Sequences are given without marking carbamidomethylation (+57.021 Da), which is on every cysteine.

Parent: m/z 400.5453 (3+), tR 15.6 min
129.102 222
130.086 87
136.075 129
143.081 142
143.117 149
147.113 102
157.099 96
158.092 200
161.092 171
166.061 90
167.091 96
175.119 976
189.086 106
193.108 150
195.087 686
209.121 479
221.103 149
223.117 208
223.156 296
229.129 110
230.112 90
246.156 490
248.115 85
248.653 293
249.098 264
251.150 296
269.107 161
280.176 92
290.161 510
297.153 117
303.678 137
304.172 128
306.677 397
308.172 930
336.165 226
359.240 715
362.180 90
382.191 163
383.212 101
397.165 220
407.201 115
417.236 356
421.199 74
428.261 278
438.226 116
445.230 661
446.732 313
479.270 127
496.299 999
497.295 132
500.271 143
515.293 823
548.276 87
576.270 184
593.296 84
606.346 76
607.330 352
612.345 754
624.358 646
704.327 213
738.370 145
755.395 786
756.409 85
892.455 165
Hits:
1) HGIHMQHIAR (99%)
Modified residues: none | Chemical formula: C51H82N20O12S | Monoisotopic mass: 1198.6142 Da | Precursor mass error: -0.1 ppm | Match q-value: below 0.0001 | From protein: Low molecular weight phosphotyrosine protein phosphatase (Acp1, Q9D358) | Residues: 67-76 | Stretches of unproven order: H1-G2
Labelled peaks: 175.119 is y1 +R | 246.156 is y2 +A | 359.240 is y3 +I | 496.299 is y4 +H | 248.653 is y4²⁺ | 624.358 is y5 +Q | 755.395 is y6 +M | 892.455 is y7 +H | 446.732 is y7²⁺ | 195.087 is b2 +HG | 308.172 is b3 +I | 445.230 is b4 +H | 223.117 is b4²⁺ | 576.270 is b5 +M | 704.327 is b6 +Q | 421.199 is b7²⁺ +H | 158.092 is y1-NH3 | 229.129 is y2-NH3 | 479.270 is y4-NH3 | 607.330 is y5-NH3 | 304.172 is y5-NH3²⁺ | 738.370 is y6-NH3 | 290.161 is b3-H2O | 167.091 is a2 | 280.176 is a3 | 417.236 is a4 | 548.276 is a5 | 223.156 is IH-CO internal | 251.150 is IH internal | 269.107 is HM internal | 382.191 is IHM internal | 397.165 is HMQ internal

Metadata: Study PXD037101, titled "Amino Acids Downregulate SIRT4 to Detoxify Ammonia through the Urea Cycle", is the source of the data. Origin (species): Mus musculus. Recorded for this sample: material: liver; extract: carbamyl-lysine peptide immunoenrichment. The digest was prepared with trypsin. The spectra come from Orbitrap Fusion Lumos, and fragmentation was by HCD.